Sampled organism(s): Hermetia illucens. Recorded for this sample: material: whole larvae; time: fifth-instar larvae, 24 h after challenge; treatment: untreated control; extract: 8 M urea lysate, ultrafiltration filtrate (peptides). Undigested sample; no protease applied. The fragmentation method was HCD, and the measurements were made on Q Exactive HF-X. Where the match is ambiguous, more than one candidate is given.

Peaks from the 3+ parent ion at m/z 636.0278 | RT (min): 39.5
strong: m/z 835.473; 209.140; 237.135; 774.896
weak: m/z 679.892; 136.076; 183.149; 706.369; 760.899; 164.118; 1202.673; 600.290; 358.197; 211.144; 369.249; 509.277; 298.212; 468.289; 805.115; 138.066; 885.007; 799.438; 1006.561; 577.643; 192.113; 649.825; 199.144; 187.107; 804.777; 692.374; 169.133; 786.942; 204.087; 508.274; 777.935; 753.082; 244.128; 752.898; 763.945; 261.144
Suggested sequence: HVPVDRPVPVQVDRPVP - probable, 90%
Modifications: none | Elemental formula: C86H140N26O23 | Calculated monoisotopic mass: 1905.0585 Da | Error: +1.6 ppm | Share of listed intensity explained: 56% | Taxon: Hermetia illucens | Precursor neutral mass: 1905.062 Da | Residues whose order the peaks leave open: V4-D5, P7-V8, P9-D13, R14-P17
Ion assignments:
468.29	y4
1006.56	y9
1202.67	y11 +PV
679.89	y12++ +R
786.94	y14++ +VD
835.47	y15++ +P
885.01	y16++ +V
237.14	b2 +HV
777.94	y14-H2O++
209.14	a2